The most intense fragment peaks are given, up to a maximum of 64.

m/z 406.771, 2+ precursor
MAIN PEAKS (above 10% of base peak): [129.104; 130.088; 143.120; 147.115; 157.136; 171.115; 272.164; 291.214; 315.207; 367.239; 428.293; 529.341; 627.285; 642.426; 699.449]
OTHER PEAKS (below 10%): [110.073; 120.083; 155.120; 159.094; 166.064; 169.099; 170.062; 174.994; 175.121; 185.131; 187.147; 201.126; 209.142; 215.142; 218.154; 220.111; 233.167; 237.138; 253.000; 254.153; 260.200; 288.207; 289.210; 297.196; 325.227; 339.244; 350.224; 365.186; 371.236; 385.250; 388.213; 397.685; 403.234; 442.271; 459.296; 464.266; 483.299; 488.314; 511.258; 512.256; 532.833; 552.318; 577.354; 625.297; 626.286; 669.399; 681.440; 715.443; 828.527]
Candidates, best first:
  GITLLPAK (prob. 0.85)
  IGTLLPAK (prob. 0.15)
Molecular formula: C38H69N9O10; Backbone bonds with an ion: 6 of 7; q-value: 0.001; Source protein: YitT family protein (RAK27_17350, A0AAW9K8A4); Organism: Carnobacterium maltaromaticum; Stretches of unproven order: G1-I2
Fragment matches for the first candidate: 129.104 -> y1-H2O, 130.088 -> y1-NH3, 143.120 -> a2, 147.115 -> y1, 169.099 -> internal PA, 171.115 -> b2, 187.147 -> internal IT-CO, 201.126 -> y2-NH3, 215.142 -> internal IT, 218.154 -> y2, 254.153 -> b3-H2O, 272.164 -> b3, 297.196 -> y3-H2O, 315.207 -> y3, 367.239 -> b4-H2O, 385.250 -> b4, 428.293 -> y4, 642.426 -> y6

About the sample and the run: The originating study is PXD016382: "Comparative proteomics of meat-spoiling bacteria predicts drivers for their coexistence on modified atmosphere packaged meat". The sample: material: bacterial cells; medium: meat simulation medium; time: exponential growth phase. The protease here was trypsin. Acquisition: HCD on Q Exactive HF-X.